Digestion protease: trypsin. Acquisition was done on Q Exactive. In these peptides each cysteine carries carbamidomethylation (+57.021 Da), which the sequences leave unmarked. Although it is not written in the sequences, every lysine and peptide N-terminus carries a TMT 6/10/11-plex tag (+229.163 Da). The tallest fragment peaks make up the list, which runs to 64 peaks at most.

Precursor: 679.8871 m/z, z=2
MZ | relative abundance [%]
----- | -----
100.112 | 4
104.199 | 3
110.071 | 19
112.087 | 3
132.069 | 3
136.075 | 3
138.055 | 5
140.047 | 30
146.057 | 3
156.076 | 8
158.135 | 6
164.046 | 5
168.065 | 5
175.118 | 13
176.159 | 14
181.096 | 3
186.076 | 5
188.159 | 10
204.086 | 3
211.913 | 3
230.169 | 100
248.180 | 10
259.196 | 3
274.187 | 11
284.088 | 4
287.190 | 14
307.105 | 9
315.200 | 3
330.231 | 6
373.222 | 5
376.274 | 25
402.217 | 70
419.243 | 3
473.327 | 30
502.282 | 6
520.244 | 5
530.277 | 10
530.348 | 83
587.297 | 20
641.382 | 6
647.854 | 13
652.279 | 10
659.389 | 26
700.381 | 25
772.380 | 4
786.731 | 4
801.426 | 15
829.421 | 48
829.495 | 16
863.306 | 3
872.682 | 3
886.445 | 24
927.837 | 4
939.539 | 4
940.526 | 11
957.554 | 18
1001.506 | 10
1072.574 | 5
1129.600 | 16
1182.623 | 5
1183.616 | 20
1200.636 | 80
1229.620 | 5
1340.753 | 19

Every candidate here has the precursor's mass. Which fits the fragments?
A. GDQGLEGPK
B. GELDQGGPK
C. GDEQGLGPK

Answer A: GDQGLEGPK. Matched b and y ion counts: 14 for A, 7 for B and 9 for C.

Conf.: 99%
Interpreted peaks:
230.169  tag ion
259.196  a1
287.190  b1
376.274  y1
402.217  b2
473.327  y2
502.282  a3
530.277  b3
530.348  y3
587.297  b4
641.382  y4-H2O
659.389  y4
700.381  b5
801.426  a6
829.421  b6
829.495  y6
886.445  b7
939.539  y7-H2O
940.526  y7-NH3
957.554  y7
1072.574  y8